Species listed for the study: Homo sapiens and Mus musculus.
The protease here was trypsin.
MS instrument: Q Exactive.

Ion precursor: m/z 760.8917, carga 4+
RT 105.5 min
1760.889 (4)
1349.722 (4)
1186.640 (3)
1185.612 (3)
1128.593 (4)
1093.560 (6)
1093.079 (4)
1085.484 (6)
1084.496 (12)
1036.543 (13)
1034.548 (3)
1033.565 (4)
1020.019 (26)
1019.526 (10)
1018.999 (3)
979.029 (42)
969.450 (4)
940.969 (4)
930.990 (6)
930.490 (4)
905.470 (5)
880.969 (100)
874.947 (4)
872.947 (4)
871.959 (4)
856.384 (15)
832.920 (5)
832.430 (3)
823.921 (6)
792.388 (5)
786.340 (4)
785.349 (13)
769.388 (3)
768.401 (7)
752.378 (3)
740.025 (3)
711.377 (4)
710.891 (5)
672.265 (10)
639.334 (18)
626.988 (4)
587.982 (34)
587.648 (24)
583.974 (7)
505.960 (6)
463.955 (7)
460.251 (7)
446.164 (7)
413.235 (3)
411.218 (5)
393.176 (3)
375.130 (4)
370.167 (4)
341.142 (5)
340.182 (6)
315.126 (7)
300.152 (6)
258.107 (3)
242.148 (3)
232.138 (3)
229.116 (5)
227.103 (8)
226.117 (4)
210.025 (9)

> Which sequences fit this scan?
MGGEAPELALDPVPQDASTKKLSEC(cam)LKR
How sure: near certain

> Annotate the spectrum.
- 226.117: internal-PQ
- 227.103: internal-PE
- 229.116: internal-LD
- 258.107: internal-GEA
- 300.152: internal-ALD
- 315.126: internal-QDA
- 340.182: internal-PEL
- 341.142: internal-PQD
- 375.130: b4+
- 411.218: internal-APEL
- 413.235: internal-LALD
- 446.164: b5+
- 587.648: y15+++
- 587.982: y15+++ iso1
- 639.334: internal-PELALD
- 672.265: b7+
- 710.891: y12++
- 768.401: y13++
- 785.349: b8+
- 792.388: y6+
- 823.921: y14-NH3++
- 832.430: y14++
- 856.384: b9+
- 871.959: y15-H2O++
- 880.969: y15++
- 905.470: y7+
- 930.490: y16++
- 930.990: y16++ iso1
- 969.450: b10+
- 979.029: y17++
- 1033.565: y8+
- 1036.543: y18++
- 1084.496: b11+
- 1093.079: y19++
- 1128.593: y20++
- 1349.722: y11+
- 1760.889: y15+

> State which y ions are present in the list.
y6, y7, y8, y11, y12, y13, y14, y15, y16, y17, y18, y19 and y20.

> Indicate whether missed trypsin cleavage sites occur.
Yes, 3: after K20, K21 and K27.